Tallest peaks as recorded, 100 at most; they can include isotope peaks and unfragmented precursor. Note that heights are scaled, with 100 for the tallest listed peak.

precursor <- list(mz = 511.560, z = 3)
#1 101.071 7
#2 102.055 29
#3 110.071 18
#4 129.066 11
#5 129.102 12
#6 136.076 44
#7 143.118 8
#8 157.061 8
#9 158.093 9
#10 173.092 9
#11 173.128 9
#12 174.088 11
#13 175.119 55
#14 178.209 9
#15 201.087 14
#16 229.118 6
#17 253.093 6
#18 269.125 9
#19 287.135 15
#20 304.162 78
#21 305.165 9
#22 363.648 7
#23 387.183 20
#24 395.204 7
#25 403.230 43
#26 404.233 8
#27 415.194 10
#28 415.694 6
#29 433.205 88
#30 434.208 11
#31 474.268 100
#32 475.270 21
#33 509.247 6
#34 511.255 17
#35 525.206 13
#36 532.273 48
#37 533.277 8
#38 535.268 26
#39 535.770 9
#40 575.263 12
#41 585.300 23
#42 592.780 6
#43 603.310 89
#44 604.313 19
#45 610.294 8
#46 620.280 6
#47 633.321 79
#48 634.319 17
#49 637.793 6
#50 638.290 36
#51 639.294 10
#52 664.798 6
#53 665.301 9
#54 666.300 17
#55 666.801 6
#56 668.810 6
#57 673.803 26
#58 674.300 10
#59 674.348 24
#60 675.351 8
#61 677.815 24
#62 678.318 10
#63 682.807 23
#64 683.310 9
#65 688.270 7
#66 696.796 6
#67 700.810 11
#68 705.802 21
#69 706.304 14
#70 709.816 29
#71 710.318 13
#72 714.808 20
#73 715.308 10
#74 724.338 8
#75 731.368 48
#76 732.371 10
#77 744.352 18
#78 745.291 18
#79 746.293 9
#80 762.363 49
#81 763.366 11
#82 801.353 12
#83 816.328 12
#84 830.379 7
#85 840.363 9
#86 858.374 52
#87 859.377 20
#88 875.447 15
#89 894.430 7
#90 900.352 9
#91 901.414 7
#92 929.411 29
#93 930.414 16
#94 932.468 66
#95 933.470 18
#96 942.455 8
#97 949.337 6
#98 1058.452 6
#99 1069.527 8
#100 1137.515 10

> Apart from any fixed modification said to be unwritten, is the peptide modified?
Yes. To report: oxidation on M3.

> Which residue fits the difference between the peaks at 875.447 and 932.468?
Gap of 57.021 observed, consistent with residue mass 57.021 for glycine (G).

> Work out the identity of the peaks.
433.205 → y3+
633.321 → y5+
304.162 → y2+
932.468 → y8+
175.119 → y1+
762.363 → y6+
532.273 → y4+
709.816 → y12++
102.055 → Imm-E
535.268 → y9++
677.815 → y12-CH4SO++
933.470 → y8+ iso1
744.352 → y6-H2O+
110.071 → Imm-H
666.300 → y11++
634.319 → y5+ iso1
287.135 → y2-NH3+
875.447 → y7+
710.318 → y12++ iso1
174.088 → a2+
763.366 → y6+ iso1
700.810 → y12-H2O++
434.208 → y3+ iso1
678.318 → y12-CH4SO++ iso1
415.194 → y3-H2O+
158.093 → y1-NH3+
535.770 → y9++ iso1
305.165 → y2+ iso1
900.352 → b8+
1069.527 → y9+
533.277 → y4+ iso1
592.780 → y10++
253.093 → int DH
666.801 → y11++ iso1
229.118 → int VE

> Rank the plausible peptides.
NSM(ox)DHGLETVEER
Confidence: 0.99

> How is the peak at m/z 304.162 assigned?
At m/z 304.162: y2+, corresponding to the last 2 residues (ER), charge 1+.

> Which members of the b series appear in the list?
b8.

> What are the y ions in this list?
y1, y2, y3, y4, y5, y6, y7, y8, y9, y10, y11 and y12.